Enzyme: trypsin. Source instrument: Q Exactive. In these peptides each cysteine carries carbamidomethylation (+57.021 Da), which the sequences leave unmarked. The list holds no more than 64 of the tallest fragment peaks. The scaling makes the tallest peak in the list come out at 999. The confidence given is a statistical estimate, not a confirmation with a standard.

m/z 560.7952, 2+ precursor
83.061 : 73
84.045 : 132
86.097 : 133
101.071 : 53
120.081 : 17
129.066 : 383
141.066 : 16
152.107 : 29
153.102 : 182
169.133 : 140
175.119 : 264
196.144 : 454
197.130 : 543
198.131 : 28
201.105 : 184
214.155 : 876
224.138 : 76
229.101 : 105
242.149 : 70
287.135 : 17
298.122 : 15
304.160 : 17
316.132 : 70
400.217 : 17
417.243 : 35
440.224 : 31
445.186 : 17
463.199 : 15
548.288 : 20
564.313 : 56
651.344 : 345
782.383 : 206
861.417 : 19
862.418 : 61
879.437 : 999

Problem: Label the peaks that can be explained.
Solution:
m/z 84.045: Imm-E-H2O
m/z 86.097: Imm-L/I
m/z 101.071: a1
m/z 120.081: Imm-F
m/z 175.119: y1
m/z 201.105: int(PM-CO)
m/z 214.155: a2
m/z 224.138: b2-H2O
m/z 229.101: int(PM)
m/z 242.149: b2
m/z 287.135: y2-NH3
m/z 298.122: int(PMS-H2O)
m/z 304.160: y2
m/z 316.132: int(PMS)
m/z 400.217: y3-NH3
m/z 417.243: y3
m/z 440.224: y7++
m/z 463.199: int(PMSF)
m/z 564.313: y4
m/z 651.344: y5
m/z 782.383: y6
m/z 861.417: y7-H2O
m/z 862.418: y7-NH3
m/z 879.437: y7

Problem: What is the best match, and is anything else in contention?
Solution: QIPMSFLER (prob. 0.99)